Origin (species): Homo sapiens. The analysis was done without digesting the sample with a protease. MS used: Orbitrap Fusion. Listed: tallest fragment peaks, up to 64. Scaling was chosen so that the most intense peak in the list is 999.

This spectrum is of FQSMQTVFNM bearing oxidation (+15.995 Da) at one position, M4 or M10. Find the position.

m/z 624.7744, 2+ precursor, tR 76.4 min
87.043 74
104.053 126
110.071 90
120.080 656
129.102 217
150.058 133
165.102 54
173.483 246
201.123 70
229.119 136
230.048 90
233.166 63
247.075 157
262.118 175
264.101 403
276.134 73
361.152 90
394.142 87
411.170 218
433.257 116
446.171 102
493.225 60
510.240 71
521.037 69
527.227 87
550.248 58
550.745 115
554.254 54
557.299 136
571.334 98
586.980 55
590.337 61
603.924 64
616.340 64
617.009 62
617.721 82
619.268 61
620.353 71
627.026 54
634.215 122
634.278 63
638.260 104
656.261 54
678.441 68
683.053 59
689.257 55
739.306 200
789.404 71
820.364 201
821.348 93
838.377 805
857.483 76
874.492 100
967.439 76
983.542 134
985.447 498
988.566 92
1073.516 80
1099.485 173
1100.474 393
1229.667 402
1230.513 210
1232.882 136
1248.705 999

M4 is the site: FQSM[+15.9949]QTVFNM. A fit to y2+ at 264.101, b7+ at 838.377 and b8+ at 985.447 is obtained with M4 and not with M10.

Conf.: confident, 99%
Fragment ions:
150.058: y1+
264.101: y2+
411.170: y3+
510.240: y4+
276.134: b2+
638.260: b5+
739.306: b6+
838.377: b7+
985.447: b8+
1099.485: b9+
247.075: y2-NH3+
394.142: y3-NH3+
820.364: b7-H2O+
821.348: b7-NH3+
967.439: b8-H2O+
201.123: internal-TV
262.118: internal-FN
104.053: M immonium
120.080: F immonium